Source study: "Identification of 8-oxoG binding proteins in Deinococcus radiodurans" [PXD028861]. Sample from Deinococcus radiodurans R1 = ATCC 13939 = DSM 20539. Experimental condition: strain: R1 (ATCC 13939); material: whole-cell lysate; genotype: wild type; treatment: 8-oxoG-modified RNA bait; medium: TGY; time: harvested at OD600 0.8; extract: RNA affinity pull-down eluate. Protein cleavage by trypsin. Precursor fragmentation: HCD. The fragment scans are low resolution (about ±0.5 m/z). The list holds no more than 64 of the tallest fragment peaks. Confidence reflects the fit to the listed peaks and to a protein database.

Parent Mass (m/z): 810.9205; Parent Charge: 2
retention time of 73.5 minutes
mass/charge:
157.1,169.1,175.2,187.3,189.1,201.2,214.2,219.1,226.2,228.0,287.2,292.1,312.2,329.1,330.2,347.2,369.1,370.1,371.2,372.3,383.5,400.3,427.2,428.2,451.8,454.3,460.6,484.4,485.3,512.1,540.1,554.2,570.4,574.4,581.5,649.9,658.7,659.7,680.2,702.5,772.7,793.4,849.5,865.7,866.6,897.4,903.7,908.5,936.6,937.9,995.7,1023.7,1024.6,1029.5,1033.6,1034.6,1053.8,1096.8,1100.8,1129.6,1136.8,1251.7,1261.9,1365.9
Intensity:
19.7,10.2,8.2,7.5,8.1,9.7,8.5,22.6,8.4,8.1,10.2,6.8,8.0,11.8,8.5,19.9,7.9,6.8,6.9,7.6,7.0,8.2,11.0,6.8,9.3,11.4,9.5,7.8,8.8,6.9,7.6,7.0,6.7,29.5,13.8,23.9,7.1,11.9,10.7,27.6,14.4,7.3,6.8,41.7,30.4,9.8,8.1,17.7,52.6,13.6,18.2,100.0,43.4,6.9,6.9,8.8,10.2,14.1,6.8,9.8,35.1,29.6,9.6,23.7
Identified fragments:
157.1,b2
175.2,y1
347.2,y3
460.6,y4
485.3,b5
570.4,a6
574.4,y6
581.5,b6-NH3
702.5,y7
865.7,y8
936.6,y9
1023.7,y10
1024.6,y10 isotope
1029.5,b10-H2O
1136.8,y11
1251.7,y12
1365.9,y13
Possible identities: {"GVVNDLSAYQGGLATR": 0.99}
Theoretical neutral mass: 1619.8267 Da; Precursor mass error: -0.2 ppm; Matched intensity: 49%; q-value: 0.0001; Source protein: peptidoglycan glycosyltransferase (DR_0479, Q9RX36); Protein positions: 594-609; Observed mass: 1619.826 Da; Stretches of unproven order: G1-V2, A14-T15